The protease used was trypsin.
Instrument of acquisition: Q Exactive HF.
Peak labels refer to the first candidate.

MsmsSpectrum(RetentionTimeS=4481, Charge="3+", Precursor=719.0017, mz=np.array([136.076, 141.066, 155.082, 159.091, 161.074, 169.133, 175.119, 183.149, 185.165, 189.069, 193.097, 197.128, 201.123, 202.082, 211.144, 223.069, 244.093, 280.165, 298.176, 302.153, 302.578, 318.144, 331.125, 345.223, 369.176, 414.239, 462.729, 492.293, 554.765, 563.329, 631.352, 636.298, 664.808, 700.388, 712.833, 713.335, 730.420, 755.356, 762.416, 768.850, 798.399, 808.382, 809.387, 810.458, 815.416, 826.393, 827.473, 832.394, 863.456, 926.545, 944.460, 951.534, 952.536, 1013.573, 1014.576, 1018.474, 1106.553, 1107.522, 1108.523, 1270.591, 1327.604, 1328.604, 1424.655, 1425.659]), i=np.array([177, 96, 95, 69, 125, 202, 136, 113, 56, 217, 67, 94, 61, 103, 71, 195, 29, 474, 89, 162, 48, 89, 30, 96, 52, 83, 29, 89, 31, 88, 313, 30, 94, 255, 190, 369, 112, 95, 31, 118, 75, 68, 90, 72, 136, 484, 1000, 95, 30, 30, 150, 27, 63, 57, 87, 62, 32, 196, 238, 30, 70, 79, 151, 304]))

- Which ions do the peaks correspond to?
  y(1) at 175.119, y(3) at 345.223, y(4) at 492.293, y(5) at 563.329, y(6) at 700.388, y(7) at 815.416, y(8) at 944.460, y(9) at 1107.522, y(10) at 1270.591, y(11) at 1327.604, y(12) at 1424.655, y(12)(2+) at 712.833, b(2) at 189.069, b(3) at 302.153, a(2) at 161.074, int. PGY at 318.144, int. SNE at 331.125, imm(Y) at 136.076, y(9)+i at 1108.523, y(11)+i at 1328.604

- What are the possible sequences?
  GMIVSNEPGYYEDHAFGIR - high

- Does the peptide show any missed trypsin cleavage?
  There are none.